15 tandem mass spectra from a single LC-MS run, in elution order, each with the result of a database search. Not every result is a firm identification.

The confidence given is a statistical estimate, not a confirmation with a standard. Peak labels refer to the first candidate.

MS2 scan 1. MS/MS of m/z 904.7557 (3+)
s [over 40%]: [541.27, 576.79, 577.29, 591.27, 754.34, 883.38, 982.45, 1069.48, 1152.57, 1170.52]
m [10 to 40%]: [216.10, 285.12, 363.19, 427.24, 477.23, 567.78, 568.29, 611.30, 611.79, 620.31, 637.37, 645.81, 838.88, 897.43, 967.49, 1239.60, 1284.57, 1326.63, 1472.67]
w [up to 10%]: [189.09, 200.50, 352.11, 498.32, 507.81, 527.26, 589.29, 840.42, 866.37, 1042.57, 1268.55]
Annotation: y7 883.38 | y9 1069.48 | b12++ 576.79 | y6 754.34 | y10 1170.52 | y8 982.45 | b11++ 541.27 | b12 1152.57 | y5 591.27 | b4 427.24 | b13 1239.60 | y11 1284.57 | b6 637.37 | b13++ 620.31 | b13-NH3++ 611.79 | y3 363.19 | int. TN 216.10 | b10 967.49 | y13 1472.67 | y4 477.23 | b14 1326.63 | b12-NH3++ 568.29 | b12-H2O++ 567.78 | b13-H2O++ 611.30 | int. ST 189.09
Putative peptide: VGNRPLTGGDNASSTNTSVEYNNSEK selected as M+1
How sure: very high
Other candidates: nothing close

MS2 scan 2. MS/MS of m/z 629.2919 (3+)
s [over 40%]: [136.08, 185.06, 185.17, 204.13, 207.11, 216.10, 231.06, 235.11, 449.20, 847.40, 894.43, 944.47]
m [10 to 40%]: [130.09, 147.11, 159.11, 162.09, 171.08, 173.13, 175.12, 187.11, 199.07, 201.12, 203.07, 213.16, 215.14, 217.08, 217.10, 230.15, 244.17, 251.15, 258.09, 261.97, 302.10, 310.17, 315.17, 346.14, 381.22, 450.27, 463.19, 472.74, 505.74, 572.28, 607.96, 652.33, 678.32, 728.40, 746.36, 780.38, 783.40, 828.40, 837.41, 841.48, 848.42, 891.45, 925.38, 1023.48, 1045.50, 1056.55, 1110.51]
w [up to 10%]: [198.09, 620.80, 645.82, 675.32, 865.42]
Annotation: b2 231.06 | Imm-Y 136.08 | y7 847.40 | y1 147.11 | y7-CH4SO 783.40 | y1-NH3 130.09 | b3 302.10 | a2 203.07 | y2 310.17 | b8++ 463.19 | y6 746.36 | b8 925.38 | y3 381.22 | y5 675.32
Putative peptide: DDATKPC[+57.0215]HLTAFM[+15.9949]AYK selected as M+1
How sure: very high
Other candidates: nothing close

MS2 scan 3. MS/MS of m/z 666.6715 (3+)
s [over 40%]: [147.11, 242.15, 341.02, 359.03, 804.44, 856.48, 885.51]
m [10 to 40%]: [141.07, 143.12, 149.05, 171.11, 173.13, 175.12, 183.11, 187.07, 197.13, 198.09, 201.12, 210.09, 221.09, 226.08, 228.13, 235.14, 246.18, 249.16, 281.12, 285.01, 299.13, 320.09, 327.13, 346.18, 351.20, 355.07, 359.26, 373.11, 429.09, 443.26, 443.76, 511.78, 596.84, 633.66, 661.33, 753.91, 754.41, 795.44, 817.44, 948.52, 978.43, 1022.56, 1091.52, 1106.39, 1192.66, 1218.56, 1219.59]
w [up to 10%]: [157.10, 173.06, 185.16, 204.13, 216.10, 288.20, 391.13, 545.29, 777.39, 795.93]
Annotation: y8 885.51 | y1 147.11 | y15++ 804.44 | b4-CH4SO 327.13 | y2 246.18 | int. PSN-H2O 281.12 | y9 1022.56 | y11++ 596.84 | y14++ isotope 754.41 | y14++ 753.91 | y9++ 511.78 | int. PSN 299.13 | int. N[+0.9840]GM[+15.9949] 320.09 | y8++ 443.26 | y11 1192.66 | y3 359.26 | b4-H2O 373.11 | b2 187.07 | y15-H2O++ 795.44 | b3-H2O 226.08 | y15-NH3++ 795.93 | a3 216.10 | b4 391.13
Putative peptide: AN[+0.9840]GM[+15.9949]TTNVGIHPSNVEIVK
How sure: high
Other candidates: nothing close

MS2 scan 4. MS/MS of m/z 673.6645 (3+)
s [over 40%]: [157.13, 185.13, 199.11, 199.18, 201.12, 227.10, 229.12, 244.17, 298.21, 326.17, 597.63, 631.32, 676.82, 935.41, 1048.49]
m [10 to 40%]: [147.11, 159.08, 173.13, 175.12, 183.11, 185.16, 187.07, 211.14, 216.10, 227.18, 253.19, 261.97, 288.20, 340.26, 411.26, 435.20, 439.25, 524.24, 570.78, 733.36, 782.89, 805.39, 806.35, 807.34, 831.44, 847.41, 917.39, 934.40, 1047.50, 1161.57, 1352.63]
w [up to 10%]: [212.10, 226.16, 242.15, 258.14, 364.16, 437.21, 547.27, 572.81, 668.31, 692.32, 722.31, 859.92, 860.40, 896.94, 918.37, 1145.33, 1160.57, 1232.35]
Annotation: b3 326.17 | y12++ 676.82 | a2 201.12 | y16+++ 597.63 | y5 631.32 | b2 229.12 | y13++ 733.36 | y12 1352.63 | y10++ 570.78 | y1 147.11 | y14++ 782.89 | int. PEVI 439.25 | y3 435.20 | y15++ 847.41 | y7 831.44 | y12-NH3++ 668.31 | y2-NH3 258.14 | b4-H2O 437.21
Putative peptide: VEPEVIPDGDHSLPVC[+57.0215]QK
How sure: very high
Other candidates: nothing close

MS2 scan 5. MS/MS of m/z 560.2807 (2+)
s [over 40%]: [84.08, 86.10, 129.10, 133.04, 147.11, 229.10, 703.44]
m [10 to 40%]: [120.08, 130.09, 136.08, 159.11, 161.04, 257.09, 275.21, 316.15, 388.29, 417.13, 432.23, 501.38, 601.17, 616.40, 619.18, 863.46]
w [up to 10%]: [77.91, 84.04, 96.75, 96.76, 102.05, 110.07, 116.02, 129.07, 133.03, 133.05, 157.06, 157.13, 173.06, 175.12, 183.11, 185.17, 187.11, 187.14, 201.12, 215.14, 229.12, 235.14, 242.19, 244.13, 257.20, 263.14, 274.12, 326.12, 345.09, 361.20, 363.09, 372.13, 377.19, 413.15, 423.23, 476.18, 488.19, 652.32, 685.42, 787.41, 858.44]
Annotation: Imm-C(cam) 133.04 | a2 229.10 | Imm-L/I 86.10 | y1-H2O 129.10 | y1 147.11 | y6 703.44 | Imm-K-NH3 84.08 | y2 275.21 | y1-NH3 130.09 | b3 417.13 | y7++ 432.23 | y7 863.46 | b5 619.18 | y3 388.29 | y4 501.38 | b2 257.09 | b5-H2O 601.17 | int. SDL 316.15 | y5 616.40 | int. C[+57.0215]SD 363.09 | int. LK 242.19 | y2-H2O 257.20 | int. IC[+57.0215]SD 476.18 | int. C[+57.0215]SD-H2O 345.09 | a1 116.02 | int. DL 229.12 | y7-H2O++ 423.23 | int. IC[+57.0215] 274.12 | y6-H2O 685.42 | int. DL-CO 201.12
Putative peptide: C[+39.9949]IC[+57.0215]SDLLKK
How sure: moderate
Other candidates: nothing close

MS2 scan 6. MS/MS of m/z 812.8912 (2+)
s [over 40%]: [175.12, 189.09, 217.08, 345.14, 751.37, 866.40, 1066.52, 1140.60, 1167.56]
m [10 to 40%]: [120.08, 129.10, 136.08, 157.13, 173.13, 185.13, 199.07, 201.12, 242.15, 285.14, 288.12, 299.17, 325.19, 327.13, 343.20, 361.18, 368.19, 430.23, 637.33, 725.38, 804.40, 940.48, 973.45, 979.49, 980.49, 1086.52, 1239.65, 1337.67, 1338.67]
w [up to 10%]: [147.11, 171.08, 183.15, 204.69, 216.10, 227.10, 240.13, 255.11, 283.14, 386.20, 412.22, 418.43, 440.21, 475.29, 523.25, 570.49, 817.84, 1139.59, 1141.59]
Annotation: y7 866.40 | y1 175.12 | b2 217.08 | y10 1167.56 | y6 751.37 | y9 1066.52 | b4 345.14 | a2 189.09 | Imm-Y 136.08 | b4-H2O 327.13 | int. AGL 242.15 | int. LA 185.13 | y3 361.18 | y5 637.33 | int. SL 201.12 | int. AGLT 343.20 | b3 288.12 | y12 isotope 1338.67 | y8 isotope 980.49 | int. LA-CO 157.13 | b2-H2O 199.07 | y8 979.49 | y12 1337.67 | int. SL-CO 173.13 | b5-H2O 440.21
Putative peptide: SEAGLTSLN[+0.9840]NYLADR
How sure: high
Other candidates: nothing close

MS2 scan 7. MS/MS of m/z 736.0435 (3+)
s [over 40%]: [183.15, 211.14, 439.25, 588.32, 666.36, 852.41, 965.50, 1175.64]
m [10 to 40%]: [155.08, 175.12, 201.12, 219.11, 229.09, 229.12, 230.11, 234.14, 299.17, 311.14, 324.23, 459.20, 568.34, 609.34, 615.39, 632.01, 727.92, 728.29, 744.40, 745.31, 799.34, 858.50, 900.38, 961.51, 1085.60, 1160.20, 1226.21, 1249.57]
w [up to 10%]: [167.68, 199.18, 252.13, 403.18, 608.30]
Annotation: y11 1175.64 | y8 852.41 | y6 666.36 | int. LP-CO 183.15 | y11++ 588.32 | y9 965.50 | int. LP 211.14 | int. PLLD 439.25 | int. TV 201.12 | b9-NH3 900.38 | y1 175.12 | y5 609.34 | int. LD 229.12 | b7 745.31 | b7-NH3 728.29 | int. LPL 324.23 | b2 229.09 | int. SESV 403.18
Putative peptide: NNNSESVATLPLLDAGSFTVR selected as M+1
How sure: high
Other candidates: nothing close

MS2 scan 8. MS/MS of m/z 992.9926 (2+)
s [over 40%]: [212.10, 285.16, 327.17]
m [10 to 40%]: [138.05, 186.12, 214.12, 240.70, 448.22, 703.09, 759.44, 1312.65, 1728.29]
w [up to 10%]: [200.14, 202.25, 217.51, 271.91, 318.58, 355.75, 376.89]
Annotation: y2-H2O 212.10 | y3 327.17 | b3 285.16 | b2 214.12 | b4 448.22 | a2 186.12
Putative peptide: NVAYLPN[+0.9840]GQNVLM[+15.9949]NLPNP
How sure: low
Other candidates: NVAYLPNGQNVLM[+15.9949]N[+0.9840]LPNP, very low; NVAYLPNGQN[+0.9840]VLM[+15.9949]NLPNP, very low

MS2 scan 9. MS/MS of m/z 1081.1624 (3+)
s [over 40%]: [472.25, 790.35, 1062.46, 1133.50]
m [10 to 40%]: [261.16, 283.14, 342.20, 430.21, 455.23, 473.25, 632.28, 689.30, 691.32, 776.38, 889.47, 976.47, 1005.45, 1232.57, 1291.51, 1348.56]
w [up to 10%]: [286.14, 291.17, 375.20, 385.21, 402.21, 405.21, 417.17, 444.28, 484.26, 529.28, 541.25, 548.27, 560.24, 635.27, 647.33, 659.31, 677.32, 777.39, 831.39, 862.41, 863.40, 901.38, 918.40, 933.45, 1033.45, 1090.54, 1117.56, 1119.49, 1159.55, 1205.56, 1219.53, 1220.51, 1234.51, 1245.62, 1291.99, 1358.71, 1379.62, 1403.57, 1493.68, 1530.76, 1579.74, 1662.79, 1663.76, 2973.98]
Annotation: y4 472.25 | y11 1133.50 | y7 790.35 | y10 1062.46 | y12 1232.57 | y2 261.16 | y6 689.30 | int. PAN 283.14 | b8 976.47 | b3 342.20 | y4-NH3 455.23 | y9 1005.45 | int. PANF 430.21 | y5 632.28 | b6 677.32 | y8 918.40 | b6-H2O 659.31 | y13 1379.62 | y8-NH3 901.38 | y16++ 831.39 | int. PANFV 529.28 | y14 1493.68 | int. DGL 286.14 | y3 375.20
Putative peptide: VIEYDGLWIDMNEPANFVAGSQTGC[+57.0215]PNNK selected as M+2
How sure: low
Other candidates: VIEYDGLWIDMN[+0.9840]EPANFVAGSQTGC[+57.0215]PNNK selected as M+1, low
A deamidated peptide is hard to tell from a heavier isotope of the unmodified one.

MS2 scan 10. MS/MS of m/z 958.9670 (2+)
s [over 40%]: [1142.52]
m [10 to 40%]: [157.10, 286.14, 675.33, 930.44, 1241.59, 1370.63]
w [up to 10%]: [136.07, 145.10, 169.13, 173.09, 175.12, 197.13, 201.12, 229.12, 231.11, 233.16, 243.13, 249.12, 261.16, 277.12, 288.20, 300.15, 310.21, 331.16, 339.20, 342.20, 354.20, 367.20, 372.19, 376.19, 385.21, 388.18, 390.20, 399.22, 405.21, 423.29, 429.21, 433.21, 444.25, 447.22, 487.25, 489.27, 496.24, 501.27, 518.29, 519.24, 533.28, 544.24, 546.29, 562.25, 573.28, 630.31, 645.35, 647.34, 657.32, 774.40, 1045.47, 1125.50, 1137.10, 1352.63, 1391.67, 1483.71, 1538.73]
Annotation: y9 1142.52 | y7 930.44 | y11 1370.63 | y10 1241.59 | b3 286.14 | b2 157.10 | b6 675.33 | int. EFL 390.20 | b4 433.21 | int. LE 243.13 | int. EF 277.12 | y1 175.12 | y12 1483.71 | b5 546.29 | int. VE 229.12 | a5 518.29 | int. FL 261.16 | int. EFL-H2O 372.19 | int. FL-CO 233.16 | a6 647.34 | b7 774.40 | b6-H2O 657.32 | int. VE-CO 201.12 | a4 405.21 | y9-NH3 1125.50 | y8 1045.47 | int. VP 197.13 | y2 288.20 | int. LEV 342.20 | int. EF-CO 249.12 | int. VEFL 489.27 | int. VP-CO 169.13 | y11-H2O 1352.63 | int. VEF 376.19 | Imm-Y 136.07 | y4 533.28
Putative peptide: GVEFLEVPDSYFNMLR selected as M+1
How sure: very high
Other candidates: nothing close

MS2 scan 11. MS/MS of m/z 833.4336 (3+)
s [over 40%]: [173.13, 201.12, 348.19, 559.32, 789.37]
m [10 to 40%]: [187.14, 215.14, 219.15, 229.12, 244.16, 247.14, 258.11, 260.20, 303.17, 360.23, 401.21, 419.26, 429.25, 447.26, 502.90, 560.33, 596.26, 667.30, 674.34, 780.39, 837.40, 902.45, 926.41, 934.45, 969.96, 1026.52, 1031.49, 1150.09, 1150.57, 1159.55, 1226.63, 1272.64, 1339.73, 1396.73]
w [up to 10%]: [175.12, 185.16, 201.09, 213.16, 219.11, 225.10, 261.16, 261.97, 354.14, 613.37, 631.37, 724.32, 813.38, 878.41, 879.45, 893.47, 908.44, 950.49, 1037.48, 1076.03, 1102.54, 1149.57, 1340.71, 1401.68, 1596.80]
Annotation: a2 173.13 | b3 348.19 | b2 201.12 | y7 789.37 | y5 559.32 | y8 902.45 | y11 1159.55 | int. FV-CO 219.15 | b4 447.26 | y6 674.34 | y19++ 1026.52 | y18++ 969.96 | y9 1031.49 | int. FV 247.14 | b11 1226.63 | y12 1272.64 | int. LD 229.12 | b5 560.33 | y17++ 934.45 | b4-H2O 429.25 | y2 260.20 | b12 1339.73 | b13 1396.73 | int. GAE 258.11 | a4 419.26 | int. LFV 360.23 | int. ESH 354.14 | b6 631.37 | y13 1401.68 | y20++ 1076.03 | y10 1102.54 | b6-H2O 613.37 | b15 1596.80 | int. VL-CO 185.16 | y21++ 1149.57 | int. SH 225.10 | int. AE 201.09 | int. VL 213.16 | y15++ 813.38 | int. LF 261.16
Putative peptide: SLFVLAIESHELGAELDDGNQIK
How sure: moderate
Other candidates: nothing close

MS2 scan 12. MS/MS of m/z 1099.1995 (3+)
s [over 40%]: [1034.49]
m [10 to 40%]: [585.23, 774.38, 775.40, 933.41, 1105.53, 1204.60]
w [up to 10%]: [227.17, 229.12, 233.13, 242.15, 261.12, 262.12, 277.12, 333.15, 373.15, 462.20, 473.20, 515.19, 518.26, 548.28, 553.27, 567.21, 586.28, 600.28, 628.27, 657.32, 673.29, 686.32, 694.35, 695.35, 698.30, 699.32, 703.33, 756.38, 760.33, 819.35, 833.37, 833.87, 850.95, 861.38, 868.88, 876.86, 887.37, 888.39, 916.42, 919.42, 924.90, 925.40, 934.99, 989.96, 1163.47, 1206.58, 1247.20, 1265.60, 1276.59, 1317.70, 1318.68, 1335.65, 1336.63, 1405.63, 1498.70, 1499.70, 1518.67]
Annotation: no ion series assigned
Putative peptide: no reliable match

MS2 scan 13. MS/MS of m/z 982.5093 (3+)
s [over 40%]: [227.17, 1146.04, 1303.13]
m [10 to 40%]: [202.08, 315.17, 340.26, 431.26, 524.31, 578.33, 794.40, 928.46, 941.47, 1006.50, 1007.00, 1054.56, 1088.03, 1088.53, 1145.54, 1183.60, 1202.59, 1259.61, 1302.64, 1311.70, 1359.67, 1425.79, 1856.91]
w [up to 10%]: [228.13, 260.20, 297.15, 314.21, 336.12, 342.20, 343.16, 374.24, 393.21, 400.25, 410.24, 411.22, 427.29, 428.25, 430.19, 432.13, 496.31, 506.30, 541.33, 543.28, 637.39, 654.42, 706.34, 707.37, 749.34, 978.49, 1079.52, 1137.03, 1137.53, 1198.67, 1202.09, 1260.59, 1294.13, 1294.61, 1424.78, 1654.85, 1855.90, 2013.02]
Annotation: b2 227.17 | y20++ isotope 1146.04 | y19++ isotope 1088.53 | y18++ isotope 1007.00 | y5 578.33 | y8 941.47 | y7 794.40 | y21++ isotope 1202.59 | y20++ 1145.54 | y18++ 1006.50 | int. ISN 315.17 | y19++ 1088.03 | y16++ 928.46 | y4 431.26 | y16 isotope 1856.91 | b5-NH3 524.31 | y10 1183.60 | b3 340.26 | y9 1054.56 | y11 1311.70 | int. SN 202.08 | y12 isotope 1425.79 | b5 541.33 | int. SNLD 430.19 | y12 1424.78 | int. DYG 336.12 | int. LISN 428.25 | y20-NH3++ isotope 1137.53 | y2 260.20 | int. ISN-H2O 297.15 | b6-NH3 637.39 | y6 707.37 | y21++ 1202.09 | y16 1855.90 | b4 427.29 | int. LIS 314.21 | int. NLD 343.16 | int. NL 228.13 | int. SDND 432.13 | y3 374.24 | b6 654.42 | y19-NH3++ 1079.52 | y20-NH3++ 1137.03
Putative peptide: LLISNLDYGVSDNDIKELFSEFGNLK selected as M+2
How sure: very high
Other candidates: nothing close

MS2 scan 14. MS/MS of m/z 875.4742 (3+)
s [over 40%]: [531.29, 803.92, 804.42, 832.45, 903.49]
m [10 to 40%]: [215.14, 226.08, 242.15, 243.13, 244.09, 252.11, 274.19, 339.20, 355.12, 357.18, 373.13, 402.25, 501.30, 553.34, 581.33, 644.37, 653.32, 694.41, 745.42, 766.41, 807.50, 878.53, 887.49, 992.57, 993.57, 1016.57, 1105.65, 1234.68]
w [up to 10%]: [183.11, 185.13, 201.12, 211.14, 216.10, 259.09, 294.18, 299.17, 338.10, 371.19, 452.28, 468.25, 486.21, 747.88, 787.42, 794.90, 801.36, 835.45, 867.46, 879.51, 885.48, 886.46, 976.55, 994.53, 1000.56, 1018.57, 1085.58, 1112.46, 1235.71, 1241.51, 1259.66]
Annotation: y7 832.45 | y8 903.49 | y4 531.29 | y9 1016.57 | y5 644.37 | b7 807.50 | y6 745.42 | int. EN 244.09 | b6 694.41 | b9 isotope 993.57 | b9 992.57 | int. EN-H2O 226.08 | y3 402.25 | y2 274.19 | int. EL 243.13 | b5 581.33 | int. PLQ 339.20 | int. EEN 373.13 | a5 553.34 | b10 1105.65 | int. EEN-H2O 355.12 | b8 878.53 | int. NLE 357.18 | int. LQ 242.15 | int. TI 215.14 | int. LQE 371.19 | b2 211.14 | int. PLQE 468.25 | int. IAN 299.17 | b4 452.28 | int. EN-CO 216.10 | y11 1259.66 | int. EE 259.09 | int. IA 185.13 | y8-H2O 885.48 | y8-NH3 886.46 | int. NLEE 486.21
Putative peptide: LPLQELIANLEENELASTIEQVR selected as M+2
How sure: very high
Other candidates: nothing close

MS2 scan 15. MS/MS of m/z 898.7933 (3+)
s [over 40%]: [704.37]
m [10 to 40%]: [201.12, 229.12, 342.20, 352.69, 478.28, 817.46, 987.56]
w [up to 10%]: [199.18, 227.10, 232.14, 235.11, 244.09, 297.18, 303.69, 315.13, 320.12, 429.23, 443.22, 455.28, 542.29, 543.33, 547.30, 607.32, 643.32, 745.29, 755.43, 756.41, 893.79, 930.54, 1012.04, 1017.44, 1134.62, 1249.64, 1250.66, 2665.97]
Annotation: y6 704.37 | b3 342.20 | b2 229.12 | a2 201.12 | y9 987.56 | y7 817.46 | y6++ 352.69 | y4 478.28 | y2 232.14 | y11 1249.64 | y10 1134.62 | y8 930.54 | int. PE 227.10 | b4 455.28 | y5 607.32 | int. LLSD 429.23 | int. DFG 320.12 | b7 756.41 | int. QD 244.09 | int. AQD 315.13
Putative peptide: DLLLSDVEAQDMIDFGLIPEFVGR selected as M+2
How sure: very high
Other candidates: nothing close

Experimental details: Sample origin: Trichoplax sp. H2. The sample: material: whole animals. The proteins were cleaved with trypsin. The fragmentation method was HCD, and the measurements were made on Q Exactive.